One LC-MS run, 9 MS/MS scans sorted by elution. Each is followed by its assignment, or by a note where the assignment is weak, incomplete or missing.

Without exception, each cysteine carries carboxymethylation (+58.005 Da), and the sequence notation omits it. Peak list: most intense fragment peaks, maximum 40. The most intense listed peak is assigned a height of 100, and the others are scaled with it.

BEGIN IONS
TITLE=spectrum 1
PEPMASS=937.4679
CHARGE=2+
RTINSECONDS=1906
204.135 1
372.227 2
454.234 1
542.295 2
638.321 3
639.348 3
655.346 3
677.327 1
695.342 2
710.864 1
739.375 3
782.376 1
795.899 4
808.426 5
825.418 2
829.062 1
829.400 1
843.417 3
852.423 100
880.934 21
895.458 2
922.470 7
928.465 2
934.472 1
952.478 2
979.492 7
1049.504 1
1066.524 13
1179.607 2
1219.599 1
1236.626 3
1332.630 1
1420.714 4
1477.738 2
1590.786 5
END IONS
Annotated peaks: 852.423 -> y19++ | 880.934 -> y20++ | 1066.524 -> y12 | 922.470 -> y10 | 979.492 -> y11 | 808.426 -> b9 | 1590.786 -> y18 | 1420.714 -> y16 | 795.899 -> y18++ | 1236.626 -> y14 | 638.321 -> b7 | 739.375 -> y17++ | 843.417 -> y19-H2O++ | 655.346 -> y7 | 952.478 -> b11 | 695.342 -> b8 | 1477.738 -> y17 | 928.465 -> p-H2O++ | 1179.607 -> y13 | 542.295 -> y6 | 372.227 -> y4 | 895.458 -> b10 | 825.418 -> y9 | 204.135 -> y2 | 710.864 -> y16++ | 454.234 -> b5 | 1219.599 -> b14 | 1049.504 -> y12-NH3 | 934.472 -> b11-H2O | 677.327 -> b8-H2O
First choice: IGP[+15.9949]P[+15.9949]GPSGISGPP[+15.9949]GP[+15.9949]P[+15.9949]GPAGK
Confidence: 75%

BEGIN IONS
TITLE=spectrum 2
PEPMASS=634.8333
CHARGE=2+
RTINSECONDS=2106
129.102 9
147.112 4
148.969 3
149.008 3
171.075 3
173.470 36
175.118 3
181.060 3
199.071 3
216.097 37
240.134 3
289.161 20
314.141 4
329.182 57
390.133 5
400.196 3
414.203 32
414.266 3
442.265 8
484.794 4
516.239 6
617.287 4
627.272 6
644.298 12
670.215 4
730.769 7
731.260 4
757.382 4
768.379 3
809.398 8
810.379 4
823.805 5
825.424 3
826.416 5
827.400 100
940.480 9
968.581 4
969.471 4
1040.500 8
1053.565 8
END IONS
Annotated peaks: 827.400 -> y7 | 329.182 -> b3 | 216.097 -> b2 | 414.203 -> y7++ | 289.161 -> y2 | 940.480 -> y8 | 1053.565 -> y9 | 442.265 -> b4 | 810.379 -> y7-NH3 | 175.118 -> y1 | 199.071 -> b2-NH3
First choice: SQLLPPTQN[+0.9840]NR
Confidence: 95%
Modifications: deamidation on N9 | Molecular formula: C53H89N17O19 | Theoretical neutral mass: 1267.6521 Da

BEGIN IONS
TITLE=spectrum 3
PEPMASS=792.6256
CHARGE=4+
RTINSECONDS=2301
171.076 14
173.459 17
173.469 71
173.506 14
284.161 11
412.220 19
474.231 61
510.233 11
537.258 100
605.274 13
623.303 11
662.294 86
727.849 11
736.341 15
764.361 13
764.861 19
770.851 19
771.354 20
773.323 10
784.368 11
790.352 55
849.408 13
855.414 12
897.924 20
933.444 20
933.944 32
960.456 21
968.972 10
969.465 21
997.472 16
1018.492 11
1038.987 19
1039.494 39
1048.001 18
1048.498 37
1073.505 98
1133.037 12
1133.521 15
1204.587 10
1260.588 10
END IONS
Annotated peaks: 537.258 -> y10++ | 1073.505 -> y10 | 662.294 -> y6 | 474.231 -> y4 | 790.352 -> y7 | 1039.494 -> b26-NH3++ | 1048.498 -> b26++ M+1 | 933.944 -> b23++ M+1 | 960.456 -> y9 | 969.465 -> b24++ M+1 | 897.924 -> b22++ | 933.444 -> b23++ | 1038.987 -> b26-H2O++ | 412.220 -> int. P[+15.9949]GLQ | 764.861 -> b19++ M+1 | 1048.001 -> b26++ | 997.472 -> b25++ | 736.341 -> b9 | 171.076 -> int. P[+15.9949]G | 605.274 -> y5 | 764.361 -> b19++ | 849.408 -> y18++ | 1133.037 -> b28++ | 284.161 -> int. P[+15.9949]GL | 1018.492 -> y22++ | 510.233 -> b7 | 1260.588 -> b16 | 773.323 -> y7-NH3 | 968.972 -> b24++
First choice: GGAGPP[+15.9949]GPEGGKGPAGP[+15.9949]PGPP[+15.9949]GAAGTP[+15.9949]GLQGMP[+15.9949]GER
Confidence: 15%
Competing matches: GGAGPP[+15.9949]GPEGGKGPAGPP[+15.9949]GP[+15.9949]PGAAGTP[+15.9949]GLQGMP[+15.9949]GER, probability 15%; GGAGPP[+15.9949]GPEGGKGPAGP[+15.9949]P[+15.9949]GPPGAAGTP[+15.9949]GLQGMP[+15.9949]GER, probability 5%
These differ only in where the modification sits.

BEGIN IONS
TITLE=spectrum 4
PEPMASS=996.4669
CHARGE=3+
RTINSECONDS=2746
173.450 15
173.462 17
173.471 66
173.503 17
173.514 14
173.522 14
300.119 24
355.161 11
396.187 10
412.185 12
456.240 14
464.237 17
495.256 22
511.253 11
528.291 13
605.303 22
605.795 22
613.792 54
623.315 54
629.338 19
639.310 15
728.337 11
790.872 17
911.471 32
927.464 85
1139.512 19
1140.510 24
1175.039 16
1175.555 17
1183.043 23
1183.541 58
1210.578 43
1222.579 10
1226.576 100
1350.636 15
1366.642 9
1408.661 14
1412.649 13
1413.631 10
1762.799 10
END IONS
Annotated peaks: 1226.576 -> y13 | 927.464 -> y10 | 1183.541 -> y25++ M+1 | 623.315 -> b8 | 613.792 -> y13++ | 300.119 -> int. GEP[+15.9949] | 1183.043 -> y25++ | 495.256 -> b6 | 605.303 -> b8-H2O | 629.338 -> y7 | 790.872 -> y17++ | 464.237 -> y10++ | 1350.636 -> b15 | 1408.661 -> y31-NH3++ | 528.291 -> y6 | 1412.649 -> y15 | 355.161 -> int. PAGE | 396.187 -> b5 | 1222.579 -> b14
First choice: GPP[+15.9949]GAVGAP[+15.9949]GPQGFQGPAGEP[+15.9949]GEP[+15.9949]GQTGPAGAR
Confidence: 35%

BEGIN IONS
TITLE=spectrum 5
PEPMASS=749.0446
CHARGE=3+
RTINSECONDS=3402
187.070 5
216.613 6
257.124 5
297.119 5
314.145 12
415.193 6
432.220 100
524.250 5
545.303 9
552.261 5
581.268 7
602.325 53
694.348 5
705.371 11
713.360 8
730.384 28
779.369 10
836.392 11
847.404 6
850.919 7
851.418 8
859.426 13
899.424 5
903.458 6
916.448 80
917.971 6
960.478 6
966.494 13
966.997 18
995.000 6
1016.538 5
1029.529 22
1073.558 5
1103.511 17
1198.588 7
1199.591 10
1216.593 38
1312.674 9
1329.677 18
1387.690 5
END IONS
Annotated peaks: 432.220 -> y4 | 916.448 -> y9 | 602.325 -> y6 | 1216.593 -> b14 | 730.384 -> y7 | 1029.529 -> y10 | 1329.677 -> b15 | 966.997 -> y20++ M+1 | 1103.511 -> b13 | 859.426 -> y8 | 966.494 -> y20++ | 314.145 -> b4 | 705.371 -> y14++ | 836.392 -> b10 | 779.369 -> b9 | 1199.591 -> b14-H2O M+1 | 1312.674 -> y13 | 545.303 -> y5 | 713.360 -> y7-NH3 | 1198.588 -> b14-H2O | 581.268 -> b7 | 995.000 -> y21++ | 216.613 -> y4++ | 917.971 -> y19++ | 415.193 -> y4-NH3 | 899.424 -> y9-NH3 | 297.119 -> b4-NH3 | 187.070 -> int. GE | 257.124 -> b3 | 524.250 -> b6
First choice: GAQGPP[+15.9949]GPTGPP[+15.9949]GLIGEQGIP[+15.9949]GSR
Confidence: 70%

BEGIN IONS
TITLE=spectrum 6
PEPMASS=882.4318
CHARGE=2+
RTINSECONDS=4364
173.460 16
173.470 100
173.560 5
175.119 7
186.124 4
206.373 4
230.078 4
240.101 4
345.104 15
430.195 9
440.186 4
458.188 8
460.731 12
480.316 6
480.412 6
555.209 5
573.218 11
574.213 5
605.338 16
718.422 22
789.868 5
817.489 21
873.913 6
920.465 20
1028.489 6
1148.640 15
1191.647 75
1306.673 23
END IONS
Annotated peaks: 1191.647 -> y10 | 1306.673 -> y11 | 718.422 -> y6 | 817.489 -> y7 | 605.338 -> y5 | 345.104 -> b4 | 573.218 -> b6 | 430.195 -> a5 | 458.188 -> b5 | 175.119 -> y1 | 873.913 -> p-NH3++ | 555.209 -> b6-H2O | 230.078 -> b3
First choice: GGDDLDPNYVLSSR[+0.9840]VR
Confidence: 90%
Modifications: citrullination on R14 | Molecular formula: C74H118N22O28 | Theoretical neutral mass: 1762.8486 Da | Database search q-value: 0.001

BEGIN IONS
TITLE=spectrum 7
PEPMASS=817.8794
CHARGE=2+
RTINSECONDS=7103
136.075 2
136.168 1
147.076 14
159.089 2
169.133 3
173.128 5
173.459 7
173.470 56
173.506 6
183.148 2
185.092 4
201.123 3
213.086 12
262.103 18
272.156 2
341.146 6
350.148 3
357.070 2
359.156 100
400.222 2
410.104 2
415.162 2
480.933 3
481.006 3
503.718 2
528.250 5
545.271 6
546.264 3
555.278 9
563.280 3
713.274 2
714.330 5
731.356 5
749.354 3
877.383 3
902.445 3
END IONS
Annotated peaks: 359.156 -> y3 | 262.103 -> y2 | 147.076 -> y1 | 213.086 -> int. PD | 555.278 -> y5 | 545.271 -> b5-H2O | 341.146 -> y3-H2O | 731.356 -> b6-H2O | 173.128 -> a2 | 185.092 -> int. PD-CO | 201.123 -> b2 | 902.445 -> b8-NH3 | 749.354 -> b6 | 563.280 -> b5 | 350.148 -> int. YW | 400.222 -> b4 | 272.156 -> b3 | 415.162 -> int. GCPV | 136.075 -> immonium Y | 159.089 -> immonium W
First choice: SIAQYWLGCPVPDQ
Confidence: 99%
Modifications: only the fixed ones | Molecular formula: C74H107N17O23S | Theoretical neutral mass: 1633.7446 Da | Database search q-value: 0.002

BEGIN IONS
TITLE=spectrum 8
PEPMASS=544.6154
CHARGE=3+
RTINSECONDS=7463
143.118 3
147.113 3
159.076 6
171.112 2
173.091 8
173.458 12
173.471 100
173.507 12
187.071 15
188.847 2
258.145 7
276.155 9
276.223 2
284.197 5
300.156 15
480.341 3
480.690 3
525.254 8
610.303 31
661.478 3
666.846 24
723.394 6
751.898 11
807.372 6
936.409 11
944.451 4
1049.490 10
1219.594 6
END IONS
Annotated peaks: 610.303 -> y11++ | 666.846 -> y12++ | 187.071 -> b2 | 300.156 -> b3 | 751.898 -> y14++ | 936.409 -> y8 | 1049.490 -> y9 | 525.254 -> y9++ | 1219.594 -> y11 | 723.394 -> y13++ | 159.076 -> a2 | 284.197 -> int. GLL | 143.118 -> int. GL-CO | 147.113 -> y1 | 171.112 -> int. GL
First choice: Q[+0.9840]GLLAVIDAHDTSYK
Confidence: 90%
Modifications: deamidation on Q1 | Molecular formula: C72H114N18O25 | Theoretical neutral mass: 1630.8203 Da

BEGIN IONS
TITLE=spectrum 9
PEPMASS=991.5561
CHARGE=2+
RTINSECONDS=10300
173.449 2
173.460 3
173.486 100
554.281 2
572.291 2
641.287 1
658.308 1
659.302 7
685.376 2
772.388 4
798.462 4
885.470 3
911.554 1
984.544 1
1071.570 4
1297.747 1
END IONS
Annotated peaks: 659.302 -> y6 | 772.388 -> y7 | 1071.570 -> y10 | 798.462 -> b7 | 885.470 -> y8 | 685.376 -> b6 | 572.291 -> b5 | 554.281 -> b5-H2O | 911.554 -> b8 | 1297.747 -> y12 | 641.287 -> y6-H2O | 984.544 -> y9
First choice: DIITEILISVLLPNEN[+0.9840]GK
Confidence: 65%
Competing matches: DIITEILISVLLPN[+0.9840]ENGK, probability 25%
These differ only in where the modification sits.
Protein: BPI fold containing family B member 1 (BPIFB1, A0A4X1T1S8) | Position in protein: 419-436 | Protein's organism: Sus scrofa

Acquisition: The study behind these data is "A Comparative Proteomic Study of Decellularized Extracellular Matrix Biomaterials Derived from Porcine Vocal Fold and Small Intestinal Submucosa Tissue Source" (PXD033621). The sample was prepared from Sus scrofa. The sample: material: vocal fold; treatment: decellularized. Proteins were subjected to digestion with trypsin. Analysis was carried out on Orbitrap Fusion.